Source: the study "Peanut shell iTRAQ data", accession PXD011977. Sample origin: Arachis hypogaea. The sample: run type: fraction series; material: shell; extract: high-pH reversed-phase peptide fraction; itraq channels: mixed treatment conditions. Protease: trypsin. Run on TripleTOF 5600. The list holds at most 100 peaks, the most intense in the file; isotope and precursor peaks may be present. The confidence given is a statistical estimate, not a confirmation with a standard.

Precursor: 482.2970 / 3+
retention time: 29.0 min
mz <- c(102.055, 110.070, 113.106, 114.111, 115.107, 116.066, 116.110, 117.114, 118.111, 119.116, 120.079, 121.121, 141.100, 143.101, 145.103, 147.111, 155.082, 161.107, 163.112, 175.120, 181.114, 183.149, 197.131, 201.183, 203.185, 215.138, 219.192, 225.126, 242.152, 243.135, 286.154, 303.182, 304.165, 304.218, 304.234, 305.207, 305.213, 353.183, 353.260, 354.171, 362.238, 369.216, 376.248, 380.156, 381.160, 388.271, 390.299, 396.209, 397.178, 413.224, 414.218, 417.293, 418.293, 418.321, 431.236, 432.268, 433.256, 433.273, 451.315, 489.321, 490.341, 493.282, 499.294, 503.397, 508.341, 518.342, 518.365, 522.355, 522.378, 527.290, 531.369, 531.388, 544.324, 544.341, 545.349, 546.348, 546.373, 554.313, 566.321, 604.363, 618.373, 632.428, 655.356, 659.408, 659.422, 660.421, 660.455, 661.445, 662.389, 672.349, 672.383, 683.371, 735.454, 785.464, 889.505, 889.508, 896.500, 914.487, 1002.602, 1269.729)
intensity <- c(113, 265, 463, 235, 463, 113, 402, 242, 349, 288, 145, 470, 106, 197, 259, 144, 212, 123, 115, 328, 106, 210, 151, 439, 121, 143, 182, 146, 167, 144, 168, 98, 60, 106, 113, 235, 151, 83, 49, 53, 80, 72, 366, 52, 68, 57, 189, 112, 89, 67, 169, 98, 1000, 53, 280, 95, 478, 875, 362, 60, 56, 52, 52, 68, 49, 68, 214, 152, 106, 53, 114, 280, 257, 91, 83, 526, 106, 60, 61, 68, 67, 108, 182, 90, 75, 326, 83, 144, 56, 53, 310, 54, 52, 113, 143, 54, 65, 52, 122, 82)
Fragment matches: 102.055 = imm E, 113.106 = tag reporter, 114.111 = tag reporter, 115.107 = tag reporter, 116.110 = tag reporter, 117.114 = tag reporter, 118.111 = tag reporter, 119.116 = tag reporter, 121.121 = tag reporter, 175.120 = y1, 286.154 = y2-NH3, 303.182 = y2, 305.213 = intact tag, 390.299 = a1, 413.224 = y3-H2O, 414.218 = y3-NH3, 418.293 = b1, 431.236 = y3, 503.397 = a2, 527.290 = y4-NH3, 531.388 = b2, 544.324 = y4, 632.428 = a3, 655.356 = y5-NH3, 660.421 = b3, 672.383 = y5, 785.464 = y6, 896.500 = y7-H2O
Interpretation: (+304.21)-LLELQIQQR
Confidence: 0.99
Lower-ranked matches: n/a
Modifications: an iTRAQ 8-plex tag on the N-terminus | Calculated mass: 1443.8716 Da | Precursor mass error: -1.7 ppm | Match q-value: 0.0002 | Observed mass: 1443.869 Da | Order not fixed by the main ion series: none